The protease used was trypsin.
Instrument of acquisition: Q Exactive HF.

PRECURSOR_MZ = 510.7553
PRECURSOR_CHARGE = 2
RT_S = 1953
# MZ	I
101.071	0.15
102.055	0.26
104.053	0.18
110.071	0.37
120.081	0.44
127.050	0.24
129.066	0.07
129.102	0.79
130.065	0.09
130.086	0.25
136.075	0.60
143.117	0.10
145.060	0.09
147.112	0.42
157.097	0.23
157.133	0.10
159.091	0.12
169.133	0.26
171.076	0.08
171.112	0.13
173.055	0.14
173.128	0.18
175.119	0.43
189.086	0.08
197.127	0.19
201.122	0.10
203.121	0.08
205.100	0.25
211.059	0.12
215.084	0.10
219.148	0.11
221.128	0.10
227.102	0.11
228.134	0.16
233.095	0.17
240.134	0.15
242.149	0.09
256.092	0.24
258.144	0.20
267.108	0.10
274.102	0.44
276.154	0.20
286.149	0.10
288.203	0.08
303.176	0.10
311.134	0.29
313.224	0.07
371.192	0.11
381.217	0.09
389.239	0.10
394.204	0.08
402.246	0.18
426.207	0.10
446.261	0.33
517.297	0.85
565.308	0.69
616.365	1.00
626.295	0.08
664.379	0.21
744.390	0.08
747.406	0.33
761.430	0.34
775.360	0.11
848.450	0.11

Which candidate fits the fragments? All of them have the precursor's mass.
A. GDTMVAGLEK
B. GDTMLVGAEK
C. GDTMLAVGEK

The peptide is GDTMVAGLEK (A). b and y ions with a match: 10 for A, 7 for B and 7 for C.

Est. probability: 0.99
Ion assignments: 147.112 = y1 | 276.154 = y2 | 389.239 = y3 | 446.261 = y4 | 517.297 = y5 | 616.365 = y6 | 747.406 = y7 | 848.450 = y8 | 173.055 = b2 | 274.102 = b3 | 129.102 = y1-H2O | 130.086 = y1-NH3 | 258.144 = y2-H2O | 256.092 = b3-H2O | 145.060 = a2 | 228.134 = internal VAG | 242.149 = internal AGL | 371.192 = internal AGLE | 102.055 = immonium E | 104.053 = immonium M